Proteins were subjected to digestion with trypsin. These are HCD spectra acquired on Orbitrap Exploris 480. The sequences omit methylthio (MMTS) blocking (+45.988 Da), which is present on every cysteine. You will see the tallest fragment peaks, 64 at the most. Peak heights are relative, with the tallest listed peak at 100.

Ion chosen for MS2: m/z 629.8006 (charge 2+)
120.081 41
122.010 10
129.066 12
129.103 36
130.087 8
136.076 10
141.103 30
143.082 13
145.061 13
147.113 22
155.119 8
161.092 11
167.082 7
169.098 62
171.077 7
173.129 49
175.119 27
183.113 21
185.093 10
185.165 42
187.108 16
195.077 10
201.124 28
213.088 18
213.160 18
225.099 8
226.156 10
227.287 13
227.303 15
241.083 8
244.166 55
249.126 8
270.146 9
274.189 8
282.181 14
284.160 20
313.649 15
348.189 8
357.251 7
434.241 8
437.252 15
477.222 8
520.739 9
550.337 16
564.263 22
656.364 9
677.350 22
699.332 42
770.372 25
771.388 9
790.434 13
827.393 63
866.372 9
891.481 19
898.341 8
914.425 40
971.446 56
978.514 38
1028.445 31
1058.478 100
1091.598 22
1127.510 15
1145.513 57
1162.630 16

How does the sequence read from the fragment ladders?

The precursor m/z of 629.8006 at charge 2+ translates to a neutral mass of 1257.587 Da.

y series read C-terminus first; origin at water plus a proton (19.018):
y1 175.119: +156.101 = R
y2 274.189: +99.070 = V
y3 437.252: +163.063 = Y
y4 550.337: +113.085 = L/I
y5 699.332: +148.995 = C(+45.99)
y6 770.372: +71.040 = A
y7 827.393: +57.021 = G
y8 914.425: +87.032 = S
y9 971.446: +57.021 = G
y10 1058.478: +87.032 = S
y11 1145.513: +87.035 = S
Subtract the last y ion from the whole peptide (MH+): 113.08 = L/I

The peptide assignment is LSSGSGACLYVR, for which the calculated mass is 1257.585 Da. Note that the steps do not separate L from I.

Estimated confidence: near certain, 99%
Marked peaks: internal-GA (129.07) | immonium Y (136.08) | internal-SG (145.06) | a2+ (173.13) | y1+ (175.12) | b2-H2O+ (183.11) | b2+ (201.12) | b3-H2O+ (270.15) | y2+ (274.19) | y3+ (437.25) | y9-H2O++ (477.22) | y10-H2O++ (520.74) | y4+ (550.34) | y5+ (699.33) | y6+ (770.37) | y7+ (827.39) | y8+ (914.43) | y9+ (971.45) | y10+ (1058.48) | y11-H2O+ (1127.51) | y11+ (1145.51)